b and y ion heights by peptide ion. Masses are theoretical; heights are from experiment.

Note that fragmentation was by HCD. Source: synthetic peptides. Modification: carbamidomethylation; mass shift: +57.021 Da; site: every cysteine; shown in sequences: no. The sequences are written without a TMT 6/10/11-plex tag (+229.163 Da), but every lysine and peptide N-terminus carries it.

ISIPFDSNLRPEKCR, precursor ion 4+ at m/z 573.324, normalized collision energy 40
175.119 44 y(1)
335.150 2 y(2)
343.254 34 b(1)
346.707 7 y(3)++
396.568 3 y(7)+++
430.286 100 b(2)
459.755 29 y(5)++
463.592 78 y(9)+++
501.935 1 y(10)+++
543.370 86 b(3)
583.309 23 y(12)+++
594.348 4 y(7)++
651.369 5 y(8)++
692.407 7 y(3)
694.885 29 y(9)++
706.059 6 b(14)+++
752.399 18 y(10)++
825.933 14 y(11)++
874.459 52 y(12)++
902.518 21 b(6)
918.503 14 y(5)
931.001 4 y(13)++
974.517 16 y(14)++
989.551 18 b(7)
1103.593 3 b(8)

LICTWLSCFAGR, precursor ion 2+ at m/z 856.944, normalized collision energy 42
175.119 39 y(1)
232.140 9 y(2)
303.178 10 y(3)
343.254 100 b(1)
450.246 14 y(4)
456.338 37 b(2)
610.277 7 y(5)
616.369 26 b(3)
697.309 15 y(6)
717.417 43 b(4)
810.393 10 y(7)
903.496 24 b(5)
996.472 12 y(8)
1016.580 9 b(6)
1097.520 10 y(9)
1103.612 4 b(7)
1257.550 15 y(10)
1370.634 11 y(11)

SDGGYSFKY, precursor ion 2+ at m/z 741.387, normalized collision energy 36
182.081 11 y(1)
317.202 16 b(1)
432.229 100 b(2)
489.251 15 b(3)
539.339 68 y(2)
546.272 33 b(4)
650.851 70 b(8)++
686.407 36 y(3)
709.335 47 b(5)
773.440 45 y(4)
796.367 57 b(6)
936.503 14 y(5)
943.436 38 b(7)
993.524 19 y(6)
1050.546 85 y(7)
1165.573 25 y(8)

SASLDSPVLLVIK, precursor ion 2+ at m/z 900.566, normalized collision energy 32
317.202 12 b(1)
376.276 52 y(1)
388.239 15 b(2)
475.271 17 b(3)
489.360 41 y(2)
588.355 10 b(4)
588.428 26 y(3)
701.512 23 y(4)
703.382 100 b(5)
790.414 36 b(6)
814.596 14 y(5)
887.467 3 b(7)
913.665 2 y(6)
986.536 26 b(8)
1010.718 31 y(7)
1097.750 55 y(8)
1099.620 25 b(9)
1212.704 35 b(10)
1311.772 25 b(11)
1325.861 6 y(10)
1412.893 10 y(11)
1424.856 13 b(12)
1483.930 6 y(12)

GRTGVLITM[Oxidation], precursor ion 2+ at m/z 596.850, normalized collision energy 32
166.053 36 y(1)
267.101 60 y(2)
350.719 10 b(5)++
380.185 5 y(3)
407.261 66 b(6)++
443.293 5 b(2)
463.803 92 b(7)++
514.327 100 b(8)++
700.430 16 b(5)
813.514 60 b(6)
926.598 60 b(7)
1027.646 14 b(8)

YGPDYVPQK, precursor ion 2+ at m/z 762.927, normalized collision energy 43
376.276 49 y(1)
393.234 38 b(1)
450.255 23 b(2)
504.334 13 y(2)
601.387 96 y(3)
662.335 100 b(4)
700.456 6 y(4)
825.398 26 b(5)
863.519 3 y(5)
924.466 9 b(6)

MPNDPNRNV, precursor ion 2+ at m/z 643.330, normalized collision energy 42
232.129 2 y(2)
361.211 44 b(1)
388.230 4 y(3)
458.263 1 b(2)
502.273 1 y(4)
527.769 1 b(7)++
572.306 7 b(3)
599.326 100 y(5)
687.333 53 b(4)
714.353 1 y(6)
828.396 2 y(7)
898.429 2 b(6)
925.449 9 y(8)